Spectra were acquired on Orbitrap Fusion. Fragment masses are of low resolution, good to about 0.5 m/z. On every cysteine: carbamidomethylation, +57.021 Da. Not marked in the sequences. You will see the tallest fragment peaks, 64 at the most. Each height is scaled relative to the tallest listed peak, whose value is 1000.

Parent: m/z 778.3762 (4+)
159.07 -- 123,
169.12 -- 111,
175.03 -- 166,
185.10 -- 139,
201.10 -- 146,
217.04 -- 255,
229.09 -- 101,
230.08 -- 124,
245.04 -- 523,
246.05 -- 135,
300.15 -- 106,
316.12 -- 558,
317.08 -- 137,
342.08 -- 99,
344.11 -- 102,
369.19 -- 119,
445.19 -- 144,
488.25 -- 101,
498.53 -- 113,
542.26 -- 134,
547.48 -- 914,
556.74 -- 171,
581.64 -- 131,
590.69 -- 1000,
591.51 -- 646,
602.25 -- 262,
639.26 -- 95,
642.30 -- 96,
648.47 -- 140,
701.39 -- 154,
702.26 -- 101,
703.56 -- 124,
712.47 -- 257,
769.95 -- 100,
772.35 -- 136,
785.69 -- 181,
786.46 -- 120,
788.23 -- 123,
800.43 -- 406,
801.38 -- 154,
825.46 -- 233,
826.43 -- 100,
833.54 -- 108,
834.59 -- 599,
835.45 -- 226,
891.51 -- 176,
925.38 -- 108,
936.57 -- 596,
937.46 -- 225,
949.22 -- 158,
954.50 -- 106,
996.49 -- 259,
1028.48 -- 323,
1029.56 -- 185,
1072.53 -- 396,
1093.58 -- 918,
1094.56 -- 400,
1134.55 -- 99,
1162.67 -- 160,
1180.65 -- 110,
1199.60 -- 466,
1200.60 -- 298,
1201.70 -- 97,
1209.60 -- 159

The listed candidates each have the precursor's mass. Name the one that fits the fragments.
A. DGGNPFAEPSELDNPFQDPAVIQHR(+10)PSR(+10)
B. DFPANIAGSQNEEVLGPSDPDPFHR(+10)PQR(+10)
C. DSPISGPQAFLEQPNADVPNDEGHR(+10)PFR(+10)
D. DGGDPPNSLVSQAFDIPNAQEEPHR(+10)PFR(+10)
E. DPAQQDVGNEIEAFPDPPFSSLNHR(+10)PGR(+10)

(A)
b and y ions matched to peaks: 16 for A, 5 for B, 4 for C, 5 for D and 8 for E.

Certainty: 99%
Explained peaks:
- y14 2+, 834.59
- y6, 800.43
- y12 2+, 712.47
- y15 2+, 891.51
- y14 3+, 556.74
- y16 2+, 949.22
- y6 iso1, 801.38
- y11 2+, 648.47
- y1, 185.10
- b3, 230.08
- b8, 788.23
- y3, 369.19
- y10, 1180.65
- b4, 344.11
- b7-NH3, 642.30